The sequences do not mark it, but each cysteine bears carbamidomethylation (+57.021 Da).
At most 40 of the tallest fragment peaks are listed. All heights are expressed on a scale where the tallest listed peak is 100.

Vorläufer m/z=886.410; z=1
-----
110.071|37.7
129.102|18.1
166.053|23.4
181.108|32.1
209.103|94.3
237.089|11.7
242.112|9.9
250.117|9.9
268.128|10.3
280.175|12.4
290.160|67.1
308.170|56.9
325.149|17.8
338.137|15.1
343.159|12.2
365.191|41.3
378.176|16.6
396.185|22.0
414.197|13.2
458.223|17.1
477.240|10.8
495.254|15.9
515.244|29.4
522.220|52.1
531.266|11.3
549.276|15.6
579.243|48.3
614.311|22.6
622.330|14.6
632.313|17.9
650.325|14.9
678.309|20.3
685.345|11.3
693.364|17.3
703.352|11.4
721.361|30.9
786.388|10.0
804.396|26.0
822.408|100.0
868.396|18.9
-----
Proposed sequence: HAVGPSTAM(ox) - 0.99
Molecular formula: C36H59N11O13S | Theoretical neutral mass: 885.4015 Da | Matched intensity: 77% | Backbone bonds with an ion: 6 of 8 | Order not shown by the fragments: H1-A2, P5-S6
Assigned peaks: 110.071 imm(H), 166.053 y1+, 181.108 a2+, 209.103 b2+, 237.089 y2+, 242.112 int GPS, 280.175 a3+, 308.170 b3+, 338.137 y3+, 343.159 int GPST, 365.191 b4+, 458.223 y5-CH4SO+, 515.244 y6-CH4SO+, 522.220 y5+, 531.266 b6-H2O+, 549.276 b6+, 579.243 y6+, 614.311 y7-CH4SO+, 622.330 a7+, 632.313 b7-H2O+, 650.325 b7+, 678.309 y7+, 685.345 y8-CH4SO+, 693.364 a8+, 703.352 b8-H2O+, 721.361 b8+, 822.408 precursor-CH4SO+, 868.396 precursor-H2O+

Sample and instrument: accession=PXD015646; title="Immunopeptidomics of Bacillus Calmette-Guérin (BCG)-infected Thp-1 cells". Experimental condition: organism: Homo sapiens infected with Mycobacterium bovis BCG; strain: THP-1; material: macrophage-like cells (PMA-differentiated); treatment: infection with BCG-GFP; extract: HLA class I-bound peptides (W6/32 immunoprecipitation); fraction: pooled odd HPLC fractions. The analysis was done without digesting the sample with a protease. Data acquired on Orbitrap Fusion Lumos.